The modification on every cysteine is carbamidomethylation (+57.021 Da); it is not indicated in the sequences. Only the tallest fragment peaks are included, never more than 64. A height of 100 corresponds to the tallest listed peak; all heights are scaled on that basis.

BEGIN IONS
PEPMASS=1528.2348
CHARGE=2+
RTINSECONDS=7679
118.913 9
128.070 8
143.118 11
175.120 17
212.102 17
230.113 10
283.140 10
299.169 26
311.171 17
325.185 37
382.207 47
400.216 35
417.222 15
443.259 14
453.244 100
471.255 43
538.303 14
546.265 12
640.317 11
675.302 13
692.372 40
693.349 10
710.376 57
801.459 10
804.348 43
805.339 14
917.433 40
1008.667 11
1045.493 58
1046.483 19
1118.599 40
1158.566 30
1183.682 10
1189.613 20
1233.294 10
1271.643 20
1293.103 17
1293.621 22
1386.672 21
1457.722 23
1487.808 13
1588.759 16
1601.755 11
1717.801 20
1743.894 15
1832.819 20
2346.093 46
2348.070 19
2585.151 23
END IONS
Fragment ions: y1 +R at 175.120; y3 +NQ at 417.222; y4 +E at 546.265; y5 +E at 675.302; y6 +E at 804.348; y7 +L at 917.433; y8 +Q at 1045.493; y9 +L at 1158.566; y10 +L at 1271.643; y11 +D at 1386.672; y12 +A at 1457.722; y13 +M at 1588.759; y14 +E at 1717.801; y15 +D at 1832.819; y20 at 2346.093; y23 2+ +PAA at 1293.103; b3 +AVQ at 299.169; b4 +T at 400.216; b5 +A at 471.255; b8 +PAA at 710.376; b4-H2O at 382.207; b5-H2O at 453.244; b8-H2O at 692.372; b8-NH3 at 693.349; a2 at 143.118; a5 at 443.259; internal QT-H2O at 212.102; internal QT at 230.113; internal APAA at 311.171
Putative peptide: AVQTAPAAPMTAIDEMADLLQLEEENQR (confident)
Chemical formula: C128H211N35O47S2
Mass error: -2.9 ppm
Matched intensity: 72%
Cleavages seen: 18 of 27
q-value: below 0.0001
Stretches of unproven order: A1-Q3, P6-A8, P9-I13, N26-Q27

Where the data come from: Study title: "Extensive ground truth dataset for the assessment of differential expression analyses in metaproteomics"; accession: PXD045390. The protease here was trypsin. MS2 spectra: HCD, acquired on Orbitrap Exploris 480.